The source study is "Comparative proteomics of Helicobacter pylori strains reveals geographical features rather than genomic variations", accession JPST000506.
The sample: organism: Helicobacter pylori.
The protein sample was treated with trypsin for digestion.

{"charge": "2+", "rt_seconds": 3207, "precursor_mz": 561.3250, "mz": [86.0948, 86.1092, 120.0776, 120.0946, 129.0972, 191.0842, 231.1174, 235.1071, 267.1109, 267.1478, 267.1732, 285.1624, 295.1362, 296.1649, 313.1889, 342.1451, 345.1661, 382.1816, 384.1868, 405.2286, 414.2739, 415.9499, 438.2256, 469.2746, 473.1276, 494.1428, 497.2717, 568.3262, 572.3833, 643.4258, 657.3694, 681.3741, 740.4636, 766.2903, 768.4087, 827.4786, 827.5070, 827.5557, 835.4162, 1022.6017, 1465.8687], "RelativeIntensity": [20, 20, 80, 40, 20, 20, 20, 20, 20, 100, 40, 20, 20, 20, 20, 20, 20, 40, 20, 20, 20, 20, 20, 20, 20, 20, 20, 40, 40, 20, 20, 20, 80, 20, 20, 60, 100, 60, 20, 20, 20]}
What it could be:
  FFSPAQLALK, probability 0.90
Chemical formula: C55H84N12O13
Precursor mass error: +6.6 ppm
Explained intensity: 33%
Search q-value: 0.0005
Source protein: Fructose-bisphosphate aldolase (fba, P56109)
Position in protein: 282-291
Species: Helicobacter pylori
Observed mass: 1120.635 Da
Stretches of unproven order: Q6-K10
Fragment assignments: {"86.09": "imm L/I", "267.15": "a2", "313.19": "internal AQL", "382.18": "b3", "572.38": "y5", "643.43": "y6", "740.46": "y7", "827.51": "y8"}